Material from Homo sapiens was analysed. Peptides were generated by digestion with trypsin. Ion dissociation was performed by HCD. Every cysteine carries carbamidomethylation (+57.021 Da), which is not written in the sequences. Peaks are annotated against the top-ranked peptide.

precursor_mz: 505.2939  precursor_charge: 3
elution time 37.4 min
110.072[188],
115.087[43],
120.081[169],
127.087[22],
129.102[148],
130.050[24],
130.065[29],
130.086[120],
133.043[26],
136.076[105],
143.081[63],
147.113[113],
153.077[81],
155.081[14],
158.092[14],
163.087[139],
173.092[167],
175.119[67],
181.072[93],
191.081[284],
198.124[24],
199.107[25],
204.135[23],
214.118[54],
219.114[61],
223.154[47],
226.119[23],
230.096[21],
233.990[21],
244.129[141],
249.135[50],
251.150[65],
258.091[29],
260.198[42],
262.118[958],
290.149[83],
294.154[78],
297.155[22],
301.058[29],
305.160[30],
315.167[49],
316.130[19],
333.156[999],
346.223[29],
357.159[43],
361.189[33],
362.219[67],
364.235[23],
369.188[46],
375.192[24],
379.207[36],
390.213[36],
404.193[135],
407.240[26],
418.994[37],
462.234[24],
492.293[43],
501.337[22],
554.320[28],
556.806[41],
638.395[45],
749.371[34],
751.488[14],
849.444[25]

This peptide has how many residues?
13 residues in total.

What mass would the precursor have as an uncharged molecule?
The expression (m/z − 1.00728) × 3 evaluates to 1512.860 Da.

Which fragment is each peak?
| m/z | ion |
|---|---|
| 110.072 | imm. H |
| 129.102 | y1-H2O |
| 130.086 | y1-NH3 |
| 133.043 | imm. C(cam) |
| 147.113 | y1 |
| 153.077 | a1 |
| 181.072 | b1 |
| 260.198 | y2 |
| 294.154 | b2 |
| 407.240 | b3 |
| 501.337 | y5 |
| 554.320 | y10++ |
| 638.395 | y6 |
| 751.488 | y7 |

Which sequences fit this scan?
(carb)-HLLPCVIHAAVLK
Certainty: high, 99%

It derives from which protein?
Rab3 GTPase-activating protein catalytic subunit (RAB3GAP1, Q15042), residues 779 to 791.

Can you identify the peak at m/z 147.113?
At m/z 147.113: y1, corresponding to the last residue (K), charge 1+.

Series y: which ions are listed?
y1, y2, y5, y6, y7 and y10.